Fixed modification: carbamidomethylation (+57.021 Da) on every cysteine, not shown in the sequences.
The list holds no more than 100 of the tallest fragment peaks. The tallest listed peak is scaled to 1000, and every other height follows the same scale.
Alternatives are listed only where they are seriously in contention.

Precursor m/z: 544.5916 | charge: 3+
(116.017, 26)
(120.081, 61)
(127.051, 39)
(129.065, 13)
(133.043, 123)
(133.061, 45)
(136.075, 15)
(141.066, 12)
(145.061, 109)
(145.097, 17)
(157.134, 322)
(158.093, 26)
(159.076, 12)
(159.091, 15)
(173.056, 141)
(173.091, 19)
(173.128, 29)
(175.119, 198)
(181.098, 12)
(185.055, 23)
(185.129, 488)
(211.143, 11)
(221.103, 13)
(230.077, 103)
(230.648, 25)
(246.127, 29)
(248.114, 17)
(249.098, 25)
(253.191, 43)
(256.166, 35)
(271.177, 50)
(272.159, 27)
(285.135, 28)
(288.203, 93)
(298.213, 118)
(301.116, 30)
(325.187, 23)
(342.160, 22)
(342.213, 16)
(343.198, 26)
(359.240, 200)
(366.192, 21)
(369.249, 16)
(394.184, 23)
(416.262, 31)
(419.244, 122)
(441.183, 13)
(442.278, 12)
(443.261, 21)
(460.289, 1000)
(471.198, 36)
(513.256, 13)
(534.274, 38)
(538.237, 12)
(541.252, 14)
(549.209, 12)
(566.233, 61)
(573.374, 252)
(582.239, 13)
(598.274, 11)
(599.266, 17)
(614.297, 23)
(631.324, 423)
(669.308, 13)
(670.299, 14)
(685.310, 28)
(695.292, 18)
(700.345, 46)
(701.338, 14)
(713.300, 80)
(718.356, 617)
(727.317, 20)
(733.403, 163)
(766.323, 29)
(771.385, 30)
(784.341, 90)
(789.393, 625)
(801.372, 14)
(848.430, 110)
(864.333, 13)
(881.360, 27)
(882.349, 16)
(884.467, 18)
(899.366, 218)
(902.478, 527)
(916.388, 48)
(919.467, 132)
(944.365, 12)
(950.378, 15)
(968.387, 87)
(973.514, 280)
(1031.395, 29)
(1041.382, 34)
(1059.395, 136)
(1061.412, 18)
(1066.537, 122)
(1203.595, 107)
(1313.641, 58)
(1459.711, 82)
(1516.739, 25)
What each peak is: 175.12: y(1) +R, 288.20: y(2) +I, 359.24: y(3) +A, 460.29: y(4) +T, 230.65: y(4)(2+), 573.37: y(5) +I, 733.40: y(6) +C, 848.43: y(7) +D, 919.47: y(8) +A, 1066.54: y(9) +F, 1203.60: y(10) +H, 1459.71: y(13) +GAQ, 1516.74: y(14) +G, 173.06: b(2) +DG, 230.08: b(3) +G, 301.12: b(4) +A, 566.23: b(6) +QH, 713.30: b(7) +F, 784.34: b(8) +A, 899.37: b(9) +D, 1059.40: b(10) +C, 158.09: y(1)-NH3, 271.18: y(2)-NH3, 342.21: y(3)-NH3, 442.28: y(4)-H2O, 443.26: y(4)-NH3, 1313.64: y(11)-H2O, 549.21: b(6)-NH3, 695.29: b(7)-H2O, 766.32: b(8)-H2O, 881.36: b(9)-H2O, 441.18: b(9)-H2O(2+), 1041.38: b(10)-H2O, 145.06: a(2), 538.24: a(6), 685.31: a(7), 1031.40: a(10), 129.07: int(GA), 145.10: int(TA-CO), 157.13: int(AI-CO), 173.09: int(TA), 185.13: int(AI), 285.14: int(HF), 394.18: int(GAQH), 471.20: int(HFAD), 120.08: F immonium, 133.04: C(cam) immonium
Candidates, best first: {"DGGAQHFADCITAIR": "99%"}
Explained intensity: 57%; Bonds covered: 14 of 14; Protein: Lipoyl synthase (lipA, A0A443U6M3); Location: 143-157; Neutral mass: 1630.753 Da; Order not shown by the fragments: none

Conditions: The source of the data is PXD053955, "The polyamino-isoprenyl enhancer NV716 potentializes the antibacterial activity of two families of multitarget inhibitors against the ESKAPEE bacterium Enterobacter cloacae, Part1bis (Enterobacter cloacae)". The sample derives from Enterobacter cloacae. Experimental condition: strain: ATCC 23355; material: cell lysate; extract: streptavidin enrichment of click-labelled proteins. The proteins underwent trypsin digestion. Run on Q Exactive Plus. Fragment peaks have been charge-reduced to 1+ wherever their charge could be determined.